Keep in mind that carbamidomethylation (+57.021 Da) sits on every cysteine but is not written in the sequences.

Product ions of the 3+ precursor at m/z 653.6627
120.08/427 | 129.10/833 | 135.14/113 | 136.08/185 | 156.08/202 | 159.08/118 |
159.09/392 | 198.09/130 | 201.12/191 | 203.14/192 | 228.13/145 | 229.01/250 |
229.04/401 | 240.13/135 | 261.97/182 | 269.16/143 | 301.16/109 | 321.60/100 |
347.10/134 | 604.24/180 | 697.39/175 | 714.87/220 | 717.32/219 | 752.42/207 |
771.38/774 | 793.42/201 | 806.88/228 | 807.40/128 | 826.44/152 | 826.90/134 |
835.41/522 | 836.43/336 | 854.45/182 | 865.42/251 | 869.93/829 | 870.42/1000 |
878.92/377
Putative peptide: KECADLWPRIASNAGSIA, 90%
Calculated monoisotopic mass: 1957.9680 Da
Bonds covered: 6 of 17
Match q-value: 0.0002
Species: Homo sapiens
Residues whose order the peaks leave open: K1-D5, W7-N13, I17-A18
Peak identities:
internal AS	159.08
immonium W	159.09
internal SI	201.12
y2	203.14
b2-H2O	240.13
internal CAD	347.10
b5	604.24
b6	717.32
b13++	771.38
b14++	806.88
b15-NH3++	826.90
b15++	835.41
b16-H2O++	869.93
b16-NH3++	870.42
b16++	878.92

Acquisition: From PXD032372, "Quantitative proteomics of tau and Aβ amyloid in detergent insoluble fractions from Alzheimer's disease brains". Material from Homo sapiens was analysed. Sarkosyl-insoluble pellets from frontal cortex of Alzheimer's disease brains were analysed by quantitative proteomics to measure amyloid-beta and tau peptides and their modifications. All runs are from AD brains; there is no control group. Protein cleavage by Lys-N. Fragment spectra were generated by HCD and measured on Orbitrap Eclipse.